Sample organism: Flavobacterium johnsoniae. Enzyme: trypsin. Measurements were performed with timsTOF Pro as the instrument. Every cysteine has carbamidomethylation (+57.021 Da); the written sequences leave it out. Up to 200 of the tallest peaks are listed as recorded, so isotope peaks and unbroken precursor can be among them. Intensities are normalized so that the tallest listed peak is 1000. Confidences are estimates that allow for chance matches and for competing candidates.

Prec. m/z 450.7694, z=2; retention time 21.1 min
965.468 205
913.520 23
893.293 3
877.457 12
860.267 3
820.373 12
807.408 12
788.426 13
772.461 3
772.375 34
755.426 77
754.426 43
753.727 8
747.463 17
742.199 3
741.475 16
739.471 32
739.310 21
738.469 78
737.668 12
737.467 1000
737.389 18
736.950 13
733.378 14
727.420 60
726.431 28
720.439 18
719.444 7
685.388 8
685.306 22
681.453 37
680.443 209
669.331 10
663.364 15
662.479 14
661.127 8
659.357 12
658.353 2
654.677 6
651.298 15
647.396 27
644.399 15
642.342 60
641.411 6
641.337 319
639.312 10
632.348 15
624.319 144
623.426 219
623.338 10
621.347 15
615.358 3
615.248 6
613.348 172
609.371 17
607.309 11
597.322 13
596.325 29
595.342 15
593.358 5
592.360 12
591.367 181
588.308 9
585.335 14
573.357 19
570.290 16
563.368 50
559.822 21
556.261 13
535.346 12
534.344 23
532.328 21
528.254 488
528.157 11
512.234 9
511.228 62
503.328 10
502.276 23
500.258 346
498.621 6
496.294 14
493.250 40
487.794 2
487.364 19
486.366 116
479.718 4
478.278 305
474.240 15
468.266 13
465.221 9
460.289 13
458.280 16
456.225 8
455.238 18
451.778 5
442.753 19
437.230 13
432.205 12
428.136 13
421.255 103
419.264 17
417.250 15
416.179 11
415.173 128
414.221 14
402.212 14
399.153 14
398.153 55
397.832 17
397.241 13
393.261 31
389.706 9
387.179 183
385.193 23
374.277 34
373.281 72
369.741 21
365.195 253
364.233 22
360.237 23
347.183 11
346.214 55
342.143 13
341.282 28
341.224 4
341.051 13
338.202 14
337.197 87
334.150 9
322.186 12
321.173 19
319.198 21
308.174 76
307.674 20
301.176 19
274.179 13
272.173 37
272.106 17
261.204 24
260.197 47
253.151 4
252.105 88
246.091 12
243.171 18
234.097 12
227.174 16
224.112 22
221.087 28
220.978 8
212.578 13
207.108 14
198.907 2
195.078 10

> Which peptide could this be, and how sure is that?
{"YGGHLILK": "99%"}

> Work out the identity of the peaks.
* 227.174 = int LI
* 243.171 = y2-NH3
* 260.197 = y2
* 308.174 = int GHL
* 321.173 = b6²⁺
* 364.233 = int HLI
* 365.195 = int GGHL
* 373.281 = y3
* 387.179 = a4
* 415.173 = b4
* 416.179 = b4 M+1
* 421.255 = int GHLI
* 486.366 = y4
* 500.258 = a5
* 528.254 = b5
* 613.348 = a6
* 623.338 = b6-H2O
* 623.426 = y5
* 641.337 = b6
* 642.342 = b6 M+1
* 680.443 = y6
* 720.439 = y7-NH3
* 726.431 = a7
* 737.467 = y7
* 738.469 = y7 M+1
* 739.471 = y7 M+2
* 754.426 = b7

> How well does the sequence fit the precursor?
The mass error is +1.5 ppm, as the calculated m/z is 450.7687.

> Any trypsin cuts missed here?
None.

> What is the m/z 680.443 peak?
That peak, m/z 680.443, is y6: the last 6 residues (GHLILK), charge 1+.